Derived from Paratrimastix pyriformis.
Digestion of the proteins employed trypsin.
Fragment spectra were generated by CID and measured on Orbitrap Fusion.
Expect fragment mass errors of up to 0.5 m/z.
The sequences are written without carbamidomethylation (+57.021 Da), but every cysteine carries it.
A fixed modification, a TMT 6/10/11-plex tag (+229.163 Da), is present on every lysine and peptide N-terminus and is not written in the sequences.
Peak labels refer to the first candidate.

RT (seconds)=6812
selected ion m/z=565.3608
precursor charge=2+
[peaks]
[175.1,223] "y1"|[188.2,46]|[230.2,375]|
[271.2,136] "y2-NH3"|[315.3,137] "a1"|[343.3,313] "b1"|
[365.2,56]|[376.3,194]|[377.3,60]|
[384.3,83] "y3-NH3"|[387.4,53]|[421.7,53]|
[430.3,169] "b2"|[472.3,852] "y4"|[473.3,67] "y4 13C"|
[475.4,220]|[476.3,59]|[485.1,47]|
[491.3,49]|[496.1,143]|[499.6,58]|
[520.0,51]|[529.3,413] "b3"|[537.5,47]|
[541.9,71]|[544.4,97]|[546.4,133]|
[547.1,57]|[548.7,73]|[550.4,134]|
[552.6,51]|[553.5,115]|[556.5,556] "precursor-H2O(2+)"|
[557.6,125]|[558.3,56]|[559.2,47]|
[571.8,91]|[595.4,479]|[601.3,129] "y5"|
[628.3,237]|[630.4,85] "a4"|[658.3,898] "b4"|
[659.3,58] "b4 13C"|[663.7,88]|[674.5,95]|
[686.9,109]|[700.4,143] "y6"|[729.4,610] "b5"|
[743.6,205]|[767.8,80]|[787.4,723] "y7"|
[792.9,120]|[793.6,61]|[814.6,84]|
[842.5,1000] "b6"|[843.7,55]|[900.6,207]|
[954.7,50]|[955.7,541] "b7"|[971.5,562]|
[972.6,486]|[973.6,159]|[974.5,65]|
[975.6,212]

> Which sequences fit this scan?
- LSVEALLR (confidence 99%)

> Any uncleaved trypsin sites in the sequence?
It has none.

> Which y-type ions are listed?
y1, y4, y5, y6 and y7.

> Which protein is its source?
DNA double-strand break repair Rad50 ATPase (PAPYR_5885, A0ABQ8UKV2), residues 1086 to 1093.